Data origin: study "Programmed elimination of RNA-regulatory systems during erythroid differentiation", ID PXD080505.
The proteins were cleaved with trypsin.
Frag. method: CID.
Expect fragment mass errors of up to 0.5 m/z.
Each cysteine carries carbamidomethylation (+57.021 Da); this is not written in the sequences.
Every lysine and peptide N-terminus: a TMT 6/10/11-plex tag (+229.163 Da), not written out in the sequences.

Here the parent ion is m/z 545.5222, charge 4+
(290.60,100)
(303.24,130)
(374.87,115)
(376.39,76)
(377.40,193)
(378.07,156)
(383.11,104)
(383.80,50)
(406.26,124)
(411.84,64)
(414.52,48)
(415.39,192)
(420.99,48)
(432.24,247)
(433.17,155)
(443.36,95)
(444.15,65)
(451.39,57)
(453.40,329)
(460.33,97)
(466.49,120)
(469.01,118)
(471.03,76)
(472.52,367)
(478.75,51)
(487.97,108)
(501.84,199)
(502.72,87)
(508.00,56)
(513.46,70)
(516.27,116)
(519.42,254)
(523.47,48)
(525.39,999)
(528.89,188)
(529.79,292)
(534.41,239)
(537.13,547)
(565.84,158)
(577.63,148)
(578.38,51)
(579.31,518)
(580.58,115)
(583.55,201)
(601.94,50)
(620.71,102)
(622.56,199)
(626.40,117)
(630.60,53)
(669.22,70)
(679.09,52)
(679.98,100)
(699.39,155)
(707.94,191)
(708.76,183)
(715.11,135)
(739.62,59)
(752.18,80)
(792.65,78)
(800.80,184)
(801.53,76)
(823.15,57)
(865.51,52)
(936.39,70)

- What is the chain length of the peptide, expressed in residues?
  17 residues long.

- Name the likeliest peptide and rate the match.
  NVHGDIHAGLNGWM(+15.99)EQR
Probability correct: 0.99

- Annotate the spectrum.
  y(8)(2+) = 525.39; b(8)(2+) = 537.13; y(4) = 579.31; b(12)(3+) = 472.52; b(11)(3+) = 453.40; y(3) = 432.24; b(14)(3+) = 583.55; b(7)(2+) = 501.84; b(10)(2+) = 622.56; b(12)(2+) = 707.94; y(14)(2+) or b(13)(2+) = 800.80; b(9)(2+) = 565.84; y(2) = 303.24; y(7)(2+) = 469.01; b(2) = 443.36; y(7) = 936.39; y(6)(2+) = 411.84; b(6) = 865.51

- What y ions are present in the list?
  y2, y3, y4, y6, y7 and y8.

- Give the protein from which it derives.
  F-box only protein 30 (FBXO30, Q8TB52, Homo sapiens), residues 538 to 554; the same sequence is also encoded elsewhere (other genes: 1).

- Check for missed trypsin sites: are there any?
  No.

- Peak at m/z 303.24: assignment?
  Assignment for m/z 303.24: y(2), i.e. the last 2 residues (QR), charge 1+.